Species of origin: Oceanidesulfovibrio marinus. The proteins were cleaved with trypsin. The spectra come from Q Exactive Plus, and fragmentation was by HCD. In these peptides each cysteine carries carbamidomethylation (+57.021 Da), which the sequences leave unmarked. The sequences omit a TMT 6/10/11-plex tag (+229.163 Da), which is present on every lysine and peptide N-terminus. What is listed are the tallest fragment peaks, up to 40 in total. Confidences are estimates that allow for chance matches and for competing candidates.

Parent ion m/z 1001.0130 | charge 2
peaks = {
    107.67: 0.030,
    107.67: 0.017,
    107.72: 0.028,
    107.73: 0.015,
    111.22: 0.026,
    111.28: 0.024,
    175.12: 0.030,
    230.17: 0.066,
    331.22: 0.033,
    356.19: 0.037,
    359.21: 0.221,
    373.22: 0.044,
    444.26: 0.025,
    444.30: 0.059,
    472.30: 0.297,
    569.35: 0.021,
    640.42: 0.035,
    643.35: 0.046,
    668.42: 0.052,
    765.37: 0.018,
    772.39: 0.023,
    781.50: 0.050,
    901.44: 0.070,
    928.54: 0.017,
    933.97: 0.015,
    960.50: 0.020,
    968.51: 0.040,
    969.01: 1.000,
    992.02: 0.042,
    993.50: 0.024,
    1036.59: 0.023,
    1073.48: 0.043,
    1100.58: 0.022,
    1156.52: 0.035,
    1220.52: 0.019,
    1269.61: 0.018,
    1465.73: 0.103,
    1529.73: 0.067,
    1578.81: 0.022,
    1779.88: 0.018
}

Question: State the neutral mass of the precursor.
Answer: The value is 2000.011 Da, the product of (m/z − 1.00728) and 2.

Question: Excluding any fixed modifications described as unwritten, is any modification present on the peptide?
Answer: Yes. What should be reported: oxidation on M6.

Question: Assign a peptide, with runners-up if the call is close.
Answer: ELPVLM[Oxidation]GDEEAQAPTR
Confidence in the match: very high, 99%
Runners-up: nothing close

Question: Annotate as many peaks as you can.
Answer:
y1 175.12
tag ion 230.17
a1 331.22
y3-NH3 356.19
b1 359.21
y3 373.22
y4 444.26
a2 444.30
b2 472.30
b3 569.35
a4 640.42
y6 643.35
b4 668.42
y14^2 765.37
y7 772.39
b5 781.50
y8 901.44
b6 928.54
p-CH4SO^2 969.01
b8-CH4SO 1036.59
y10 1073.48
b8 1100.58
y11-CH4SO 1156.52
y11 1220.52
y12-CH4SO 1269.61
y14-CH4SO 1465.73
y14 1529.73
y15-CH4SO 1578.81